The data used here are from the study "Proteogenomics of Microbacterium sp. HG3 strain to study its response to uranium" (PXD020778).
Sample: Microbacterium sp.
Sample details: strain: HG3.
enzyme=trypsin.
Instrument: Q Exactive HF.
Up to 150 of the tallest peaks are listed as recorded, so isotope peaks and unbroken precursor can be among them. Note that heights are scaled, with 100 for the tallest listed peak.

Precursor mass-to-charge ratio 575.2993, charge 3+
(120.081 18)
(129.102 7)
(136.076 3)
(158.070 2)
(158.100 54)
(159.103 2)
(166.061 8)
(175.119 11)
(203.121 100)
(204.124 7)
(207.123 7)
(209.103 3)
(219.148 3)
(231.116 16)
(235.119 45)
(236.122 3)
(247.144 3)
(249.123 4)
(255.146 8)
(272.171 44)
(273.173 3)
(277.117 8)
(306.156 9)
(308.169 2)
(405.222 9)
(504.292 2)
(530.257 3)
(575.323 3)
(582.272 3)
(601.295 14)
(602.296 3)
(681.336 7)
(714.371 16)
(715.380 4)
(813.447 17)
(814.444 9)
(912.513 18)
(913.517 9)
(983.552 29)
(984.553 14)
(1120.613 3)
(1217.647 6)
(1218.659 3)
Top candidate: MVFEPHAVVLAEEPR
How sure: 0.99
Other possibilities: none
PTMs: none
Formula: C78H122N20O22S
Calculated monoisotopic mass: 1722.8763 Da
Precursor mass error: -0.1 ppm
Share of listed intensity explained: 82%
Cleavages seen: 10 of 14
Neutral mass: 1722.876 Da
Stretches of unproven order: M1-V2, F3-P5
Ion assignments: 120.081 -> Imm-F, 175.119 -> y1+, 203.121 -> a2+, 204.124 -> a2+ isotope, 207.123 -> internal-PH-CO, 209.103 -> internal-HA, 219.148 -> internal-VF-CO, 231.116 -> b2+, 235.119 -> internal-PH, 236.122 -> internal-PH isotope, 247.144 -> internal-VF, 249.123 -> internal-FE-CO, 255.146 -> y2-NH3+, 272.171 -> y2+, 273.173 -> y2+ isotope, 277.117 -> internal-FE, 306.156 -> internal-PHA, 308.169 -> internal-HAV, 405.222 -> internal-PHAV, 504.292 -> internal-PHAVV, 530.257 -> y4+, 601.295 -> y5+, 602.296 -> y5+ isotope, 714.371 -> y6+, 715.380 -> y6+ isotope, 813.447 -> y7+, 814.444 -> y7+ isotope, 912.513 -> y8+, 913.517 -> y8+ isotope, 983.552 -> y9+, 984.553 -> y9+ isotope, 1120.613 -> y10+